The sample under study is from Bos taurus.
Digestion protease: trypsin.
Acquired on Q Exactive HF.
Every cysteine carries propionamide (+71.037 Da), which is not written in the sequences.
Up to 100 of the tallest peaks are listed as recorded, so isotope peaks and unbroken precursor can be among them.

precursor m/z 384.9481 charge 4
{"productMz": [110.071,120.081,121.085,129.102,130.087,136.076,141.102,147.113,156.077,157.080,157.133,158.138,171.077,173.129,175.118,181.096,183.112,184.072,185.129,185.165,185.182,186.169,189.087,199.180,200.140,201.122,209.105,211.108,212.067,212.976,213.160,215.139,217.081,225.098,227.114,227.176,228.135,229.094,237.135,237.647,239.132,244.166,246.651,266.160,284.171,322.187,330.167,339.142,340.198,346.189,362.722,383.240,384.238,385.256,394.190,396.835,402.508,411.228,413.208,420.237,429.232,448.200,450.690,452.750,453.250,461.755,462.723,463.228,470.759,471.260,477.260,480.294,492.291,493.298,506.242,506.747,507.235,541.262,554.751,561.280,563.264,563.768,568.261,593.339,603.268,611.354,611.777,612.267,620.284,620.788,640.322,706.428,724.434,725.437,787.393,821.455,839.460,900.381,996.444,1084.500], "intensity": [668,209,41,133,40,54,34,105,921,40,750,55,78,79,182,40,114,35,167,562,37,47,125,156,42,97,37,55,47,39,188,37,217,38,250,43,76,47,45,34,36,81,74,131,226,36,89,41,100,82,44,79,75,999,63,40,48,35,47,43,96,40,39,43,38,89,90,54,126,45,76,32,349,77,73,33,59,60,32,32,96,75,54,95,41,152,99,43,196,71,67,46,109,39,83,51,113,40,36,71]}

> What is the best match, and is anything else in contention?
1. ALLNNSHFYHLAH (0.99)

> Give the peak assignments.
110.071: immonium H
120.081: immonium F
121.085: immonium F iso1
136.076: immonium Y
156.077: y1
157.080: y1 iso1
157.133: a2
158.138: a2 iso1
185.129: b2
199.180: int. LL-28
200.140: int. LN-28
225.098: int. SH
227.114: y2
227.176: int. LL
228.135: int. LN
229.094: int. NN
239.132: y4^2
322.187: y3-18
339.142: int. NSH
340.198: y3
394.190: y6^2
448.200: int. HFY
462.723: y7^2
463.228: y7^2 iso1
477.260: y4
506.242: y8^2
506.747: y8^2 iso1
554.751: y9-17^2
561.280: int. FYHL
563.264: y9^2
563.768: y9^2 iso1
611.777: y10-17^2
620.284: y10^2
620.788: y10^2 iso1
640.322: y5
787.393: y6

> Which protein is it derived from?
Dihydrolipoyl dehydrogenase, mitochondrial (DLD, F1N206), residues 90 to 102.